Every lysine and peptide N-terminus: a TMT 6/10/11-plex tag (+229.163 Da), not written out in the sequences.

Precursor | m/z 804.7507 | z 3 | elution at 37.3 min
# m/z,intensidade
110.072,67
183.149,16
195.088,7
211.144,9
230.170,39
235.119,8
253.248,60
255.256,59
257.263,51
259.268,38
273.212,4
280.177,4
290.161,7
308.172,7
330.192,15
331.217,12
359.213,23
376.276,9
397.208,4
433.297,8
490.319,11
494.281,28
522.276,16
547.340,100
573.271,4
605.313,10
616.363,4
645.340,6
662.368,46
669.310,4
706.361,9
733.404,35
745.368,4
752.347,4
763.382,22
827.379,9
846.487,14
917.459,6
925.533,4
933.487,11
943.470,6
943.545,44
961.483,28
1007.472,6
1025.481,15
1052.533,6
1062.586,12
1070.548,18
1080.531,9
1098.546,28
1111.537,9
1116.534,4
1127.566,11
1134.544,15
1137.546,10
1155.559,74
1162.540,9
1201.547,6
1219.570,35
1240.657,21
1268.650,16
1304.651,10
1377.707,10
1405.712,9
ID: EYM[Oxidation]TGPTHGIHPLAN[Deamidated]GGGK (confidence 99%)
Calculated monoisotopic mass: 2411.2309 Da
Share of listed intensity explained: 67%
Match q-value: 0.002
Species: Pisum sativum
Residues whose order the peaks leave open: T4-G5, P6-T7, I10-H11
Annotation: imm. H = 110.072, int PL-CO = 183.149, int HG = 195.088, int PL = 211.144, whole tag = 230.170, int HP = 235.119, int HGI = 308.172, a1 = 331.217, b1 = 359.213, y1 = 376.276, int PLAN[Deamidated] = 397.208, y2 = 433.297, y3 = 490.319, a2 = 494.281, b2 = 522.276, y4 = 547.340, b3-CH4SO = 605.313, y5-NH3 = 645.340, y5 = 662.368, b3 = 669.310, b4-CH4SO = 706.361, y6 = 733.404, b4-H2O = 752.347, b5-CH4SO = 763.382, b5 = 827.379, y7 = 846.487, y8 = 943.545, b7-CH4SO = 961.483, b7-H2O = 1007.472, b7 = 1025.481, b8-CH4SO = 1098.546, a8 = 1134.544, b9-CH4SO = 1155.559, b8 = 1162.540, b9-H2O = 1201.547, b9 = 1219.570, b10-CH4SO = 1268.650, b11-CH4SO = 1405.712

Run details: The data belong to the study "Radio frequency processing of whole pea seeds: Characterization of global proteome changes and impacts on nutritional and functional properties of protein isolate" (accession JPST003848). Taxon: Lathyrus oleraceus subsp. oleraceus. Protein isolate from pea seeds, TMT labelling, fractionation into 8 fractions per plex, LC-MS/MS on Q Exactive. The sample: material: seed protein isolate. Protein cleavage by trypsin. Note that the instrument was Q Exactive.